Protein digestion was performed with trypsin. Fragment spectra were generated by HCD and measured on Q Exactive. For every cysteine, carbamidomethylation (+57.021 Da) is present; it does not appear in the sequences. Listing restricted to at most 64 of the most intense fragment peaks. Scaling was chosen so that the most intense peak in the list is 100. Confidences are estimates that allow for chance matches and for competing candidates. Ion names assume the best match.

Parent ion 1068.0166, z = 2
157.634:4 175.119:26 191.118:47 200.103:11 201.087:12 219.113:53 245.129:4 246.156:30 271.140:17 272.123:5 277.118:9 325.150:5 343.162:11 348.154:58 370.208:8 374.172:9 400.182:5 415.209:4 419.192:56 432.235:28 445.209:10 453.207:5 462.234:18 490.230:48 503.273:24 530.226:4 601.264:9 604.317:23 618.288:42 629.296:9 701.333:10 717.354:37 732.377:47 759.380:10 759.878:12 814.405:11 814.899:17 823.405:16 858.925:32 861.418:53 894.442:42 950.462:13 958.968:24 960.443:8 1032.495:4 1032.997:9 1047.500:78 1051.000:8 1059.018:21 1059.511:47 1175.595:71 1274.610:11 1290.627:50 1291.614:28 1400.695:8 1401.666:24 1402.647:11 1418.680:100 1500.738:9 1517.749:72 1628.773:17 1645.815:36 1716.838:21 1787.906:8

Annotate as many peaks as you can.
175.12 = y1, 246.16 = y2, 432.24 = y3, 503.27 = y4, 604.32 = y5, 732.38 = y6, 861.42 = y7, 1047.50 = y8, 1175.60 = y9, 1290.63 = y10, 1418.68 = y11, 1517.75 = y12, 759.38 = y12++, 1645.82 = y13, 823.41 = y13++, 1716.84 = y14, 858.93 = y14++, 894.44 = y15++, 958.97 = y16++, 1032.50 = y17++, 219.11 = b2, 348.15 = b3, 419.19 = b4, 490.23 = b5, 618.29 = b6, 717.35 = b7, 960.44 = b9, 1274.61 = b11, 415.21 = y3-NH3, 1401.67 = y11-NH3, 701.33 = y11-NH3++, 1500.74 = y12-NH3, 1628.77 = y13-NH3, 814.41 = y13-H2O++, 814.90 = y13-NH3++, 950.46 = y16-NH3++, 601.26 = b6-NH3, 629.30 = b11-NH3++, 191.12 = a2, 462.23 = a5, 1059.02 = precursor-H2O++, 1059.51 = precursor-NH3++, 200.10 = int. AQ, 201.09 = int. EA, 271.14 = int. AAQ, 272.12 = int. EAA, 277.12 = int. FE, 343.16 = int. VQD, 370.21 = int. AAQV, 400.18 = int. EAAQ, 759.88 = y12++ 13C, 1033.00 = y17++ 13C

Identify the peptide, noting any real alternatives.
AFEAAQVQDKWEQTAWAR
Est. probability: 0.99